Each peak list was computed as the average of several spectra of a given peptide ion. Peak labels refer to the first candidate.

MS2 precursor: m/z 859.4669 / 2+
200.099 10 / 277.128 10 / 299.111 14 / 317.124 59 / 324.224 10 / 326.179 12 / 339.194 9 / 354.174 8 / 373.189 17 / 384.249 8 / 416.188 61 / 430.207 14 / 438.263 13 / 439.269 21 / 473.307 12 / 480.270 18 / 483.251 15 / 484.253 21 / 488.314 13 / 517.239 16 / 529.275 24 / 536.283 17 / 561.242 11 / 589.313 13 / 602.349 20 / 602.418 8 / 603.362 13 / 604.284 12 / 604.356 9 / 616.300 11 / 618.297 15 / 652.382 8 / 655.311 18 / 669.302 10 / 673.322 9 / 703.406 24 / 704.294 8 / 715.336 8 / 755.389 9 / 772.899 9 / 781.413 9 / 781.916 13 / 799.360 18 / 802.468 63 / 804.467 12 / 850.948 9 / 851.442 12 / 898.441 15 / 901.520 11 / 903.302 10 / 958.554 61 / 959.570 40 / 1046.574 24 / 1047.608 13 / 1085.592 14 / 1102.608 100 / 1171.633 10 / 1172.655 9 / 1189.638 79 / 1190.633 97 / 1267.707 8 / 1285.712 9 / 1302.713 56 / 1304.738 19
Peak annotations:
488.31 y4
602.35 y5
703.41 y6
802.47 y7
901.52 y8
958.55 y9
1102.61 y11
1189.64 y12
1302.71 y13
781.41 y15(2+)
317.12 b3
416.19 b4
529.28 b5
616.30 b6
673.32 b7
1085.59 y11-NH3
1171.63 y12-H2O
1285.71 y13-NH3
772.90 y15-NH3(2+)
299.11 b3-H2O
655.31 b7-H2O
799.36 b9-H2O
898.44 b10-H2O
850.95 precursor-NH3(2+)
373.19 int C(+57.02)VL
603.36 y5 13C
604.36 y5 13C2
781.92 y15(2+) 13C
851.44 precursor-NH3(2+) 13C
959.57 y9 13C
1172.66 y12-H2O 13C
1190.63 y12 13C
Sequences that fit: {"GVC(+57.02)VLSGSGVVTNVTLR": "confident, 99%"}
Residues the ladder does not order: G1-V2, V14-R17

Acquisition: Source species: Zea mays. Fragmentation by CID.